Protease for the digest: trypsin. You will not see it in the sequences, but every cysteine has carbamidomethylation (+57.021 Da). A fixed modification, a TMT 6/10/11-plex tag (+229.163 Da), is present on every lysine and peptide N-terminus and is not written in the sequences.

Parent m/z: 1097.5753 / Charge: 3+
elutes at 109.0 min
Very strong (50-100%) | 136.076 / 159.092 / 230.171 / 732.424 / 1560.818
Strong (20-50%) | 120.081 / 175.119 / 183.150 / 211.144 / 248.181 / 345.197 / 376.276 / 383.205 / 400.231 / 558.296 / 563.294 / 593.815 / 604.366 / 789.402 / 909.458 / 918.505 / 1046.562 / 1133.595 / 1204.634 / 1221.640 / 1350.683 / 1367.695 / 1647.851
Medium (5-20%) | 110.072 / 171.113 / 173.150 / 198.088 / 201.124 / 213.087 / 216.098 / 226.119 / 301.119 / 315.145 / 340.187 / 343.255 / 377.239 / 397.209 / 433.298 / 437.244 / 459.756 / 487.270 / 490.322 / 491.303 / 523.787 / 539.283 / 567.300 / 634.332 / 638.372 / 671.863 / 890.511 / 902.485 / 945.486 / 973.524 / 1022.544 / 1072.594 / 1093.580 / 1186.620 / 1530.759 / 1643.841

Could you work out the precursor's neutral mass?
3289.704 Da, i.e. (m/z − 1.00728) × 3.

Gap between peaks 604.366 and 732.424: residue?
Delta = 128.058; match: glutamine (Q) (residue mass 128.059).

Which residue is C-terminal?
It is arginine (R).

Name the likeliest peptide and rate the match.
FLNQWQSAYYLSPLEGAAIFQAYPQR (90%)

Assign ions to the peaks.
{"y1": 175.119, "y3": 400.231, "y4": 563.294, "y5": 634.332, "y7": 909.458, "y8": 1022.544, "y9": 1093.580, "y11": 1221.640, "y12": 1350.683, "y14": 1560.818, "y15": 1647.851, "b1": 377.239, "b2": 490.322, "b3": 604.366, "b4": 732.424, "b5": 918.505, "b6": 1046.562, "b7": 1133.595, "b8": 1204.634, "b9": 1367.695, "b10": 1530.759, "b11": 1643.841, "y3-NH3": 383.205, "b8-H2O": 1186.620, "a5": 890.511, "internal PL-CO": 183.150, "internal QS-H2O": 198.088, "internal LS": 201.124, "internal PL": 211.144, "internal QS": 216.098, "internal PQ": 226.119, "internal QW": 315.145, "internal PLE": 340.187, "internal PLEG": 397.209, "internal PLEGAA": 539.283, "immonium F": 120.081, "immonium Y": 136.076, "immonium W": 159.092, "whole tag": 230.171}

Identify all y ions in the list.
y1, y3, y4, y5, y7, y8, y9, y11, y12, y14 and y15.

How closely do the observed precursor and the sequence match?
Error in ppm: +8.4 (calculated m/z 1097.5661).

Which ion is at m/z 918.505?
That's b5 at m/z 918.505, in other words the first 5 residues (FLNQW), charge 1+.

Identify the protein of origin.
DUF1995 domain-containing protein (Synpcc7942_1930, Q31LV9), residues 151 to 176.